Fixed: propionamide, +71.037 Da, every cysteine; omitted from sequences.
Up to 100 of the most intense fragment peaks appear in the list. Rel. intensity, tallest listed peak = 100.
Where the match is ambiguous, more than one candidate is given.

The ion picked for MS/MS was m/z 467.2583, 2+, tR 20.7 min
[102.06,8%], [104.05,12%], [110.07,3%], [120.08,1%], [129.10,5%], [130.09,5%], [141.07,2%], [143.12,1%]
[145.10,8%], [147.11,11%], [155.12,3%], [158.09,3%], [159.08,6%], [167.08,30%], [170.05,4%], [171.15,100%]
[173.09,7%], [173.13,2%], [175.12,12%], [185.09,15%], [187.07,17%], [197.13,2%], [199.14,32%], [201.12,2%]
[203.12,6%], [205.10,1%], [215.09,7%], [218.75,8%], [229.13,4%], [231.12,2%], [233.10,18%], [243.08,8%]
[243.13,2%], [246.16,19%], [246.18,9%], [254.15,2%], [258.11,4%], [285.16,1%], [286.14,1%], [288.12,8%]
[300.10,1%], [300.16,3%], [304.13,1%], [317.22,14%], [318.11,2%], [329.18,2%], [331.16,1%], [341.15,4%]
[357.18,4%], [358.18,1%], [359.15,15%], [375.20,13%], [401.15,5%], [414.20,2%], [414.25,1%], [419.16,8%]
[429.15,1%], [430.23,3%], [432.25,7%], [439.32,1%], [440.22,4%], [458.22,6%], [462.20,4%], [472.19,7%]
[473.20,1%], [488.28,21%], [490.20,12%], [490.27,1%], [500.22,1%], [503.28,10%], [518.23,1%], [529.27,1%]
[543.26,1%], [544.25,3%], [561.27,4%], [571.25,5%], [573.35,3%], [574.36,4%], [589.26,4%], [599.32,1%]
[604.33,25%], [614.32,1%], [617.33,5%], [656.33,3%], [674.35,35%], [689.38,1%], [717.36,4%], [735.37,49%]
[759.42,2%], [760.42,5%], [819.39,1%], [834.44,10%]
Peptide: VVMTADAVK
How sure: almost certain, 99%
Theoretical neutral mass: 932.5001 Da
Share of listed intensity explained: 56%
Backbone bonds with an ion: 8 of 8
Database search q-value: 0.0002
Precursor neutral mass: 932.502 Da
Order taken from the database: none
Ions assigned: a2 at 171.15; y7 at 735.37; b2 at 199.14; y6 at 604.33; int MT at 233.10; int AD at 187.07; int TADA at 359.15; y3 at 317.22; Imm-M at 104.05; y1 at 147.11; y8 at 834.44; y5 at 503.28; y2 at 246.18; int TA-CO at 145.10; int TAD at 288.12; int MTAD at 419.16; y4 at 432.25; int TA at 173.09; int MT-H2O at 215.09; int VM-CO at 203.12; int AD-CO at 159.08; y1-H2O at 129.10; y1-NH3 at 130.09; int ADA at 258.11; y7-H2O at 717.36; int VM at 231.12; int MT-CO at 205.10; int DAV at 286.14; int MTA at 304.13

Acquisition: The peptides result from digestion with trypsin. Spectrometer: Q Exactive.